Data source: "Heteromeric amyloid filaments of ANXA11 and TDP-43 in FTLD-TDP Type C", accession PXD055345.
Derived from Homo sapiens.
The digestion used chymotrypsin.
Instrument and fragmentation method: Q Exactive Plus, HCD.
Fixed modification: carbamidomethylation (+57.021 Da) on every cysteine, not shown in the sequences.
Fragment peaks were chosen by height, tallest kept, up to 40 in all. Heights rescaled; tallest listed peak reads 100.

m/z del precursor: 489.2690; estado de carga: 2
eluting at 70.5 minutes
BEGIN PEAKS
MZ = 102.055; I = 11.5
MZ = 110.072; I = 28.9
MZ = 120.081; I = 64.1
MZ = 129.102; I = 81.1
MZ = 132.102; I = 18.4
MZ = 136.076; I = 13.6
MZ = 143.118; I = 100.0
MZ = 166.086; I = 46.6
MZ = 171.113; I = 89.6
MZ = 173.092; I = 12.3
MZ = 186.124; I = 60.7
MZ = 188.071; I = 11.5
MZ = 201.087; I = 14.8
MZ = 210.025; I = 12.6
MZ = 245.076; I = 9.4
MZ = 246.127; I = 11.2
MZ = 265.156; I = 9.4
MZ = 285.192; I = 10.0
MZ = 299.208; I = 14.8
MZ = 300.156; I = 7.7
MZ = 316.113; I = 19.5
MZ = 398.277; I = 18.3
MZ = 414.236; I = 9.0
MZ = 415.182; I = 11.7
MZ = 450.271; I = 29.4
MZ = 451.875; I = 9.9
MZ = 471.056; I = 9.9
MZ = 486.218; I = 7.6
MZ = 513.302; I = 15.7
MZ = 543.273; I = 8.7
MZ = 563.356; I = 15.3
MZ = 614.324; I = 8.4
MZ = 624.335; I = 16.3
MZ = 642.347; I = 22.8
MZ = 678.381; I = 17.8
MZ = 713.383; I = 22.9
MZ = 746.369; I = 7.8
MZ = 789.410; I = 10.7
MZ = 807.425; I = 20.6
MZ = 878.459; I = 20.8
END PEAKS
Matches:
1) VAEDLGKVF | 99%
Calculated mass: 976.5229 Da
Error: +0.5 ppm
Share of listed intensity explained: 69%
Bonds covered: 7 of 8
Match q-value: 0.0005
Source protein: Trifunctional enzyme subunit alpha, mitochondrial (HADHA, P40939)
Location: 599-607
Species: Homo sapiens
Measured neutral mass: 976.523 Da
Termini: one end was not made by the enzyme
Residues whose order the peaks leave open: G6-K7
Peak labels: 166.086 = y1 | 265.156 = y2 | 450.271 = y4 | 563.356 = y5 | 678.381 = y6 | 807.425 = y7 | 878.459 = y8 | 171.113 = b2 | 300.156 = b3 | 415.182 = b4 | 713.383 = b7 | 789.410 = y7-18 | 143.118 = a2 | 173.092 = int(AE-28) | 186.124 = int(GK) | 201.087 = int(AE) | 245.076 = int(ED) | 285.192 = int(GKV) | 299.208 = int(LGK) | 316.113 = int(AED) | 398.277 = int(LGKV) | 414.236 = int(DLGK) | 102.055 = immonium E | 120.081 = immonium F